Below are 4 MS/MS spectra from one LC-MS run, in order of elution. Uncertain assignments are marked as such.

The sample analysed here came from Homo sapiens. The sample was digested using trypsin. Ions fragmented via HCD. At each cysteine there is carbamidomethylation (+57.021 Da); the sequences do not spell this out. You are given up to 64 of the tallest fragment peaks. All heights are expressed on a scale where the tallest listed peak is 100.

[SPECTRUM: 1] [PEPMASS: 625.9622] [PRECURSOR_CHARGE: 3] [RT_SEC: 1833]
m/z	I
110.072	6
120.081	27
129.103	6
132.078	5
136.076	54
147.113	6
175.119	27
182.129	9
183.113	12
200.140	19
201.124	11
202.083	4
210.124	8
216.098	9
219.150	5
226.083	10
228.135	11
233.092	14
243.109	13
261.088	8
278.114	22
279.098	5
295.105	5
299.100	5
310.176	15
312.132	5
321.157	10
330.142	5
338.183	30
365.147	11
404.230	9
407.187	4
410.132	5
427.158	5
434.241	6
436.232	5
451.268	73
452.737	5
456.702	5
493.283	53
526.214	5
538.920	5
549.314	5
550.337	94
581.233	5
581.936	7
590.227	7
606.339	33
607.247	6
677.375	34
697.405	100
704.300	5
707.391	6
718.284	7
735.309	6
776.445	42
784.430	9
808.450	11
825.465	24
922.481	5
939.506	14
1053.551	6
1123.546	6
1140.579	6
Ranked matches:
#1 YNSQNQSNNQFVLYR picked at isotope +1: fairly confident, 85%
#2 something unlisted: doubtful, 15%
Intensity explained: 59%; Backbone bonds with an ion: 12 of 14; Measured neutral mass: 1874.865 Da (M+1 peak)
Explained peaks:
m/z 120.081: immonium F
m/z 136.076: immonium Y
m/z 175.119: y_1+
m/z 202.083: internal NS
m/z 216.098: internal SQ
m/z 243.109: internal QN
m/z 261.088: b_2-NH3+
m/z 278.114: b_2+
m/z 312.132: internal NSQ-H2O
m/z 321.157: y_2-NH3+
m/z 330.142: internal NSQ
m/z 338.183: y_2+
m/z 365.147: b_3+
m/z 434.241: y_3-NH3+
m/z 451.268: y_3+
m/z 550.337: y_4+
m/z 590.227: b_5-NH3+
m/z 607.247: b_5+
m/z 697.405: y_5+
m/z 718.284: b_6-NH3+
m/z 735.309: b_6+
m/z 825.465: y_6+
m/z 922.481: y_7-NH3+
m/z 939.506: y_7+
m/z 1053.551: y_8+
m/z 1123.546: y_9-NH3+
m/z 1140.579: y_9+

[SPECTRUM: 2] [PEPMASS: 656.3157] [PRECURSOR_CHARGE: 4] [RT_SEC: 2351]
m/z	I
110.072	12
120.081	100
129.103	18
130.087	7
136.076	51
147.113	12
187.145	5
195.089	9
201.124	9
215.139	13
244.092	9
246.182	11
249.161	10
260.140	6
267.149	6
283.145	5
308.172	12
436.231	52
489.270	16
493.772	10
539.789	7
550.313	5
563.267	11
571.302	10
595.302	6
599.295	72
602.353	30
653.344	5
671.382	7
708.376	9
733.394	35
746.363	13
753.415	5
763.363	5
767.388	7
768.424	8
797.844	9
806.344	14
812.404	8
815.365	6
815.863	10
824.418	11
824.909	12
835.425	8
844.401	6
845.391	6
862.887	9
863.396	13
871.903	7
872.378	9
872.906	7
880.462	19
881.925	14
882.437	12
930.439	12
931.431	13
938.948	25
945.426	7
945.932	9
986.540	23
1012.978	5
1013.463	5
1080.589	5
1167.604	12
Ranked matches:
#1 HGIQYFNNN(+0.98)TQHSSLFMLNEVK: tentative, 60%
#2 HGIQYFNN(+0.98)NTQHSSLFMLNEVK: doubtful, 35%
These differ only in where the modification sits.
Measured neutral mass: 2621.234 Da
Explained peaks, assuming the first:
m/z 110.072: immonium H
m/z 120.081: immonium F
m/z 129.103: y_1-H2O+
m/z 130.087: y_1-NH3+
m/z 136.076: immonium Y
m/z 147.113: y_1+
m/z 195.089: b_2+
m/z 201.124: internal SL
m/z 244.092: internal NE
m/z 246.182: y_2+
m/z 308.172: b_3+
m/z 436.231: b_4+
m/z 489.270: y_4+
m/z 571.302: a_5+
m/z 599.295: b_5+
m/z 602.353: y_5+
m/z 733.394: y_6+
m/z 746.363: b_6+
m/z 767.388: y_13++
m/z 806.344: b_14-H2O++
m/z 815.365: b_14++
m/z 815.863: b_14++ 13C
m/z 824.909: y_14++
m/z 862.887: b_15-H2O++
m/z 863.396: b_15-NH3++
m/z 871.903: b_15++
m/z 880.462: y_7+
m/z 881.925: y_15++
m/z 930.439: y_16-NH3++
m/z 938.948: y_16++
m/z 945.426: b_16++
m/z 945.932: b_16++ 13C
m/z 1080.589: y_9+
m/z 1167.604: y_10+

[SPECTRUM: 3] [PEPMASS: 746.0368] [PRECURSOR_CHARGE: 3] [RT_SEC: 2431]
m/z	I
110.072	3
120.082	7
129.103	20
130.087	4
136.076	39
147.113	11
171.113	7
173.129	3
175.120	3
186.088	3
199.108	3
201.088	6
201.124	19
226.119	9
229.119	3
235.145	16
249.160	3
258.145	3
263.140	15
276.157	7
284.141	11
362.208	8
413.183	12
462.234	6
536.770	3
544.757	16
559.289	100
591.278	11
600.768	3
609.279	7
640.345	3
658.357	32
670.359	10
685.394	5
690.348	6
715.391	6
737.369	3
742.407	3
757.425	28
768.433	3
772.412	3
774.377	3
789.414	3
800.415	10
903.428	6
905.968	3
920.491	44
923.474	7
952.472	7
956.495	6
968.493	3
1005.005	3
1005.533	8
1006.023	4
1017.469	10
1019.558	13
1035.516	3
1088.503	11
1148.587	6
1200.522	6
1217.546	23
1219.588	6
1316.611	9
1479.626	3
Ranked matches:
#1 KLGQSLDCN(+0.98)AEVYVVPWEK: leaning, 75%
#2 KLGQ(+0.98)SLDCNAEVYVVPWEK: doubtful, 20%
These differ only in where the modification sits.
Measured neutral mass: 2235.089 Da
Explained peaks, assuming the first:
m/z 129.103: y_1-H2O+
m/z 130.087: y_1-NH3+
m/z 136.076: immonium Y
m/z 147.113: y_1+
m/z 171.113: internal LG
m/z 173.129: internal SL-CO
m/z 186.088: internal GQ
m/z 201.088: internal AE
m/z 201.124: internal SL
m/z 229.119: internal LD
m/z 235.145: internal VY-CO
m/z 258.145: y_2-H2O+
m/z 263.140: internal VY
m/z 276.157: y_2+
m/z 284.141: internal PW
m/z 362.208: internal VYV
m/z 413.183: internal PWE
m/z 462.234: y_3+
m/z 544.757: b_10++
m/z 559.289: y_4+
m/z 600.768: b_11-NH3++
m/z 609.279: b_11++
m/z 640.345: y_5-H2O+
m/z 658.357: y_5+
m/z 742.407: b_7+
m/z 757.425: y_6+
m/z 920.491: y_7+
m/z 1017.469: b_9+
m/z 1019.558: y_8+
m/z 1088.503: b_10+
m/z 1148.587: y_9+
m/z 1200.522: b_11-NH3+
m/z 1217.546: b_11+
m/z 1316.611: b_12+

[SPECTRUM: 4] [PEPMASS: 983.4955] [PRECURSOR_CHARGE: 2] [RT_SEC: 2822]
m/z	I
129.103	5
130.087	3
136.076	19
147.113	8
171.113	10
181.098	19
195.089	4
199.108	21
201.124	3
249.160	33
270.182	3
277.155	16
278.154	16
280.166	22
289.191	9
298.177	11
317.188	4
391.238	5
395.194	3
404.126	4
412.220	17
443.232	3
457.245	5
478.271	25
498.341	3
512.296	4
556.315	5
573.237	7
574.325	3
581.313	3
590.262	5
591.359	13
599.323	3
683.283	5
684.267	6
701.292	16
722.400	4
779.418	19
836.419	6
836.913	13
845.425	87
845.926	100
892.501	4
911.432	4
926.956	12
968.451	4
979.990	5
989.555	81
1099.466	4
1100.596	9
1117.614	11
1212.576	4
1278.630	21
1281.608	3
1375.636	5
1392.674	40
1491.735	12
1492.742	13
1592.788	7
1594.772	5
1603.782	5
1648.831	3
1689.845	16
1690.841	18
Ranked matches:
#1 IYPTVN(+0.98)CQPLGMISLMK: tentative, 60%
#2 IYPTVNCQ(+0.98)PLGMISLMK: tentative, 40%
These differ only in where the modification sits.
Measured neutral mass: 1964.976 Da
Explained peaks, assuming the first:
m/z 129.103: y_1-H2O+
m/z 130.087: y_1-NH3+
m/z 136.076: immonium Y
m/z 147.113: y_1+
m/z 171.113: internal LG
m/z 181.098: internal PT-H2O
m/z 199.108: internal PT
m/z 201.124: internal TV
m/z 249.160: a_2+
m/z 277.155: b_2+
m/z 278.154: y_2+
m/z 280.166: internal PTV-H2O
m/z 298.177: internal PTV
m/z 391.238: y_3+
m/z 404.126: internal N(+0.98)CQ
m/z 457.245: b_4-H2O+
m/z 478.271: y_4+
m/z 556.315: b_5-H2O+
m/z 573.237: internal PTVN(+0.98)C
m/z 574.325: b_5+
m/z 591.359: y_5+
m/z 599.323: internal PLGMIS
m/z 701.292: internal PTVN(+0.98)CQ
m/z 722.400: y_6+
m/z 779.418: y_7+
m/z 836.419: y_15-H2O++
m/z 836.913: y_15-NH3++
m/z 845.425: y_15++
m/z 845.926: y_15++ 13C
m/z 892.501: y_8+
m/z 926.956: y_16++
m/z 989.555: y_9+
m/z 1100.596: y_10-NH3+
m/z 1117.614: y_10+
m/z 1375.636: b_12+
m/z 1392.674: y_12+
m/z 1491.735: y_13+
m/z 1492.742: y_13+ 13C
m/z 1592.788: y_14+
m/z 1689.845: y_15+
m/z 1690.841: y_15+ 13C